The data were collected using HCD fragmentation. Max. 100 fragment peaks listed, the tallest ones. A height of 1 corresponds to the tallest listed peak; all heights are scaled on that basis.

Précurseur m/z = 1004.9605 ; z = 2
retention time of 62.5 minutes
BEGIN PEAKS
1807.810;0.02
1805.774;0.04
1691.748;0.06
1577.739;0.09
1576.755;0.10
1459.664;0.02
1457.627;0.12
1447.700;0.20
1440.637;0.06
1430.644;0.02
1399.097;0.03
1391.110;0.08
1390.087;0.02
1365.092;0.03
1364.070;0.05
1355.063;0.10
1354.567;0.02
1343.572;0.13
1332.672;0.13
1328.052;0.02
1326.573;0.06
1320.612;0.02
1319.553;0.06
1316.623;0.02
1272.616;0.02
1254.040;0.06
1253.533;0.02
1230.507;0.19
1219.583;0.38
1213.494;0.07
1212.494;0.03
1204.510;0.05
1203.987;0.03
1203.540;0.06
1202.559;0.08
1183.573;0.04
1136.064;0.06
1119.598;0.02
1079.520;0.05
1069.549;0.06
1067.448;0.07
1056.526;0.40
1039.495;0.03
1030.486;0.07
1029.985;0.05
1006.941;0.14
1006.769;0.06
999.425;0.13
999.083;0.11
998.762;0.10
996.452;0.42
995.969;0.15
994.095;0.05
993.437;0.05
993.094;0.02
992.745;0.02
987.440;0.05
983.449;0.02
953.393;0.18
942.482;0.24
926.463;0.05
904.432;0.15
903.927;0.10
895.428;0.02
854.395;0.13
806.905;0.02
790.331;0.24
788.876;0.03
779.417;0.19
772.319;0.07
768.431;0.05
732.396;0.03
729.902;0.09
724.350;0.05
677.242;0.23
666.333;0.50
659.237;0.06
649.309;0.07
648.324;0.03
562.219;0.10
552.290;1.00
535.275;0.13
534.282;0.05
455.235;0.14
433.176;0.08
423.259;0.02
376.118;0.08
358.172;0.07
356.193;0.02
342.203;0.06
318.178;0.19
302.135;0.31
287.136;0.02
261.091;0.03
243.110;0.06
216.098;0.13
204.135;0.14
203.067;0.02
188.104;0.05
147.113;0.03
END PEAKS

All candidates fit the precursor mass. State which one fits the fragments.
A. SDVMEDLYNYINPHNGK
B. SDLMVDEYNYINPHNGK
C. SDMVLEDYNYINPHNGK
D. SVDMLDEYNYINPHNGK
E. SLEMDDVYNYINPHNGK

A, which is SDVMEDLYNYINPHNGK. b and y ions matched: 28 for A, 20 for B, 23 for C, 23 for D and 18 for E.

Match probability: 99%
Assignments: 147.113 (y(1)); 203.067 (b(2)); 204.135 (y(2)); 261.091 (int. ME); 302.135 (b(3)); 318.178 (y(3)); 376.118 (int. MED); 433.176 (b(4)); 455.235 (y(4)); 552.290 (y(5)); 562.219 (b(5)); 649.309 (y(6)-NH3); 659.237 (b(6)-H2O); 666.333 (y(6)); 677.242 (b(6)); 724.350 (y(12)^2); 772.319 (b(7)-H2O); 779.417 (y(7)); 788.876 (y(13)^2); 790.331 (b(7)); 854.395 (y(14)^2); 903.927 (y(15)^2); 904.432 (y(15)^2 13C); 942.482 (y(8)); 953.393 (b(8)); 996.452 (p-NH3^2); 1039.495 (y(9)-NH3); 1056.526 (y(9)); 1202.559 (y(10)-NH3); 1212.494 (b(10)-H2O); 1219.583 (y(10)); 1230.507 (b(10)); 1332.672 (y(11)); 1447.700 (y(12)); 1457.627 (b(12)); 1576.755 (y(13)); 1691.748 (b(14)); 1805.774 (b(15))